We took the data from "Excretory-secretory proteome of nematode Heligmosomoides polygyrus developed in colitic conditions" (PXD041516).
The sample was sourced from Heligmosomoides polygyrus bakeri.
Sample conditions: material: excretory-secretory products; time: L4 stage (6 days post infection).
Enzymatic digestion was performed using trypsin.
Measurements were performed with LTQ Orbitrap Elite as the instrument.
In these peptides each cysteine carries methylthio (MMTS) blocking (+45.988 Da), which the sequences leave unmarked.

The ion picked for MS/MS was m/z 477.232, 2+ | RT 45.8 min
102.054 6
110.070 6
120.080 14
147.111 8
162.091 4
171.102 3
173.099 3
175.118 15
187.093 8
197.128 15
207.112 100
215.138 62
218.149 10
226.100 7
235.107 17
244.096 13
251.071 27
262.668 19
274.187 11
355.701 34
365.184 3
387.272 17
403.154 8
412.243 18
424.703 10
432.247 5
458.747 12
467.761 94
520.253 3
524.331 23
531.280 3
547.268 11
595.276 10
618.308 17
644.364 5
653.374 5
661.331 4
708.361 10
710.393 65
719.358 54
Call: SFTADDVAK
Probability: 99%
Share of listed intensity explained: 32%
Bond coverage: 6 of 8
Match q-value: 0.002
Measured neutral mass: 952.449 Da
Residues the ladder does not order: S1-F2, D6-V7
Explained peaks:
147.111: y1
218.149: y2
432.247: y4
547.268: y5
618.308: y6
719.358: y7
235.107: b2
424.703: y8-H2O 2+
207.112: a2
120.080: immonium F